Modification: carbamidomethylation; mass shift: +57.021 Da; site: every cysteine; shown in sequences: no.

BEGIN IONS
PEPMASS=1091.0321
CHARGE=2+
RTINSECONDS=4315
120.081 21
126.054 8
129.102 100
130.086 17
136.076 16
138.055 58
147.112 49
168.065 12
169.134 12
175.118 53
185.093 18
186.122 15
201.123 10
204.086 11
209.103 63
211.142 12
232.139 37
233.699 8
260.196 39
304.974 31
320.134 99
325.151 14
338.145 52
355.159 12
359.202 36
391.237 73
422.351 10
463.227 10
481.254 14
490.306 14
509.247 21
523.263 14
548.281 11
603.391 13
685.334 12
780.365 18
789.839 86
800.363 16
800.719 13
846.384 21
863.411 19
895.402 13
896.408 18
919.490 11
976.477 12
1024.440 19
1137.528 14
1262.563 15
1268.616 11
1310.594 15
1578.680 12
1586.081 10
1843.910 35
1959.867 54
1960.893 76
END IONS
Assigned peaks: 147.112 (y(1)) | 260.196 (y(2)) | 391.237 (y(3)) | 490.306 (y(4)) | 603.391 (y(5)) | 919.490 (y(8)) | 1268.616 (y(11)) | 1843.910 (y(16)) | 209.103 (b(2)) | 338.145 (b(3)) | 548.281 (b(5)) | 685.334 (b(6)) | 800.363 (b(7)) | 1578.680 (b(14)) | 789.839 (b(14)^2+) | 846.384 (b(15)^2+) | 129.102 (y(1)-18) | 130.086 (y(1)-17) | 509.247 (y(9)-17^2+) | 320.134 (b(3)-18) | 201.123 (internal LS) | 211.142 (internal PL) | 463.227 (internal PLHD) | 120.081 (immonium F)
Match: HAEPLHDLSFDNSDLVMLK - 99%
PTMs: none | Chemical formula: C96H149N25O31S | Monoisotopic mass: 2180.0572 Da | Matched intensity: 55% | Bonds covered: 12 of 18 | Source protein: Integrator complex subunit 1 (Ints1, Q6P4S8) | Location: 1986-2004

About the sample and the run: The sample comes from Mus musculus. Peptides were produced with trypsin as the protease. Fragmentation: HCD; instrument: Q Exactive HF.